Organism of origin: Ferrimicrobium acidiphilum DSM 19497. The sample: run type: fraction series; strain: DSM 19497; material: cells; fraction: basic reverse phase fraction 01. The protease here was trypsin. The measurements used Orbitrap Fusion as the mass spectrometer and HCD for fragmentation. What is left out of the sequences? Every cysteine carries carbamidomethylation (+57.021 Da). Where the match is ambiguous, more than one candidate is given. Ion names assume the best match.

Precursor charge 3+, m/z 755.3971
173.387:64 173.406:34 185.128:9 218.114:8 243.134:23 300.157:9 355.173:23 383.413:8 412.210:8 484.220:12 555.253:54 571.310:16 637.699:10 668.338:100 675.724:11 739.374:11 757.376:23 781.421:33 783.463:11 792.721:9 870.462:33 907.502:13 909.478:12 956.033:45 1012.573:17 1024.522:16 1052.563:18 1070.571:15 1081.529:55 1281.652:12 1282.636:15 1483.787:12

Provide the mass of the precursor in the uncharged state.
That works out to 2263.169 Da: (m/z − 1.00728) × 3.

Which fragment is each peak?
  218.114 y2
  355.173 y3
  484.220 y4
  555.253 y5
  668.338 y6
  781.421 y7
  909.478 y8
  1024.522 y9
  1081.529 y10
  1281.652 y12
  185.128 b2
  571.310 b6
  757.376 b8
  870.462 b9
  1070.571 b11
  1483.787 b15
  739.374 b8-H2O
  1052.563 b11-H2O
  243.134 int. Q[+0.9840]L
  300.157 int. IGQ[+0.9840]

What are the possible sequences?
LAESGIGQ[+0.9840]LLSLGDQILAEHAQ
Assignment confidence: 95%
Lower-ranked matches: none

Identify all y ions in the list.
y2, y3, y4, y5, y6, y7, y8, y9, y10 and y12.

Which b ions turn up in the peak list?
b2, b6, b8, b9, b11 and b15.